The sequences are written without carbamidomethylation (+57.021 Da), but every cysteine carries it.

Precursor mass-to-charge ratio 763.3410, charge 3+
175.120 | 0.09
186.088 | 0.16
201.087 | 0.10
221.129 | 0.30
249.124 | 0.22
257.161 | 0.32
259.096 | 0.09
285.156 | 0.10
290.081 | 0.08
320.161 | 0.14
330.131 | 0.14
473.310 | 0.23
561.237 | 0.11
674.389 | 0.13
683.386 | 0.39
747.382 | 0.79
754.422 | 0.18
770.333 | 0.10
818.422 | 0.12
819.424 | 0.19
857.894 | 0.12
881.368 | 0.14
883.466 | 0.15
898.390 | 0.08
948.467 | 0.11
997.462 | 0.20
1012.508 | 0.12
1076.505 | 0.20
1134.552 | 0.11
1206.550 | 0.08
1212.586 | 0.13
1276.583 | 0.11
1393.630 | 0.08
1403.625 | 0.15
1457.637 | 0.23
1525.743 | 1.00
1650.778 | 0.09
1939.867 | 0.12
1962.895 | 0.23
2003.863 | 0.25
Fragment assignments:
ion	m/z
y4	473.310
y10	1134.552
y12	1457.637
y15²⁺	857.894
y17	2003.863
b3	186.088
b4	285.156
y15-CH4SO	1650.778
y17-CH4SO	1939.867
a4	257.161
Putative peptide: AGGVCEGTVCYS[+27.9949]GDM[+15.9949]LNPTKK
P(correct): 0.35
Not ruled out: -

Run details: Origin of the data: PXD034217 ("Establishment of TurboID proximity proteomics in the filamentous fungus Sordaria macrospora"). Sample origin: Sordaria macrospora. Sample conditions: material: mycelium; medium: Sordaria Westergaard's medium with 50 nM biotin and 40 mg/L arginine; time: 4 days growth; treatment: biotin boost 10 µM, 30 min; extract: biotin affinity purification (Strep-Tactin). The digest was prepared with trypsin. The data come from Q Exactive HF. Note that fragments of known charge are reported as if singly charged.